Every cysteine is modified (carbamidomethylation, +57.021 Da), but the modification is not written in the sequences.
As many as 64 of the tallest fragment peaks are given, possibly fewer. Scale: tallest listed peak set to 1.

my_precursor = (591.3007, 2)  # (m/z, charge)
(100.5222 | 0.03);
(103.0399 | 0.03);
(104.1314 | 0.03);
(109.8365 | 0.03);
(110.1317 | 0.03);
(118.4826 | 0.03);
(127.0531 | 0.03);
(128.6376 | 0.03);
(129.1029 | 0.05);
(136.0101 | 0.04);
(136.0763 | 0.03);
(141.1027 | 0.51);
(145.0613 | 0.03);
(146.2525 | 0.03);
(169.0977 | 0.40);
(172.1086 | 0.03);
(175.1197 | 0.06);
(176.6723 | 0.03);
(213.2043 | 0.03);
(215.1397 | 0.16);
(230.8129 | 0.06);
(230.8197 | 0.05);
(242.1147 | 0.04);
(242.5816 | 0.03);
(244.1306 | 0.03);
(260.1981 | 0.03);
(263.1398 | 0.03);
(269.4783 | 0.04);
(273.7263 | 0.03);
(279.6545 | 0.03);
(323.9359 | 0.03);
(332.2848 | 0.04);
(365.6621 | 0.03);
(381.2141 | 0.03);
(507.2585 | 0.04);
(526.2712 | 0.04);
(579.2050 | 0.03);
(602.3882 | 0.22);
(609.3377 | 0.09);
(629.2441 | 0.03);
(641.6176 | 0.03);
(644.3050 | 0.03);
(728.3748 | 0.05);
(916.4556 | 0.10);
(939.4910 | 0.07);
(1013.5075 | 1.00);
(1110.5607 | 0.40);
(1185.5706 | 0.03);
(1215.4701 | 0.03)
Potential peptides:
- APPSTYSGVFR (prob. 98%)
Chemical formula: C54H80N14O16 | Precursor mass error: -0.7 ppm | Bond coverage: 5 of 10 | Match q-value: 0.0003 | From protein: Protein PRRC2A (Prrc2a, Q7TSC1) | Residues: 2093-2103 | Organism: Mus musculus | Neutral mass: 1180.587 Da
Marked peaks:
ion	m/z
y(1)	175.1197
y(6)	728.3748
y(8)	916.4556
y(9)	1013.5075
y(9)²⁺	507.2585
y(10)	1110.5607
b(2)	169.0977
a(2)	141.1027
int SG	145.0613
int SGV	244.1306
imm. Y	136.0763

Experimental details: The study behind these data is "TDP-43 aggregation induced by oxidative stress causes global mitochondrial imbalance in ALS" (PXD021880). Origin (species): Mus musculus. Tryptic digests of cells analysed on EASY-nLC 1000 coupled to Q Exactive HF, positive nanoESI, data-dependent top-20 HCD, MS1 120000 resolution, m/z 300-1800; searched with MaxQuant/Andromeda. For digestion, trypsin was used. Measured on Q Exactive HF. Fragment m/z values are singly charged equivalents where a charge could be assigned, and as recorded otherwise.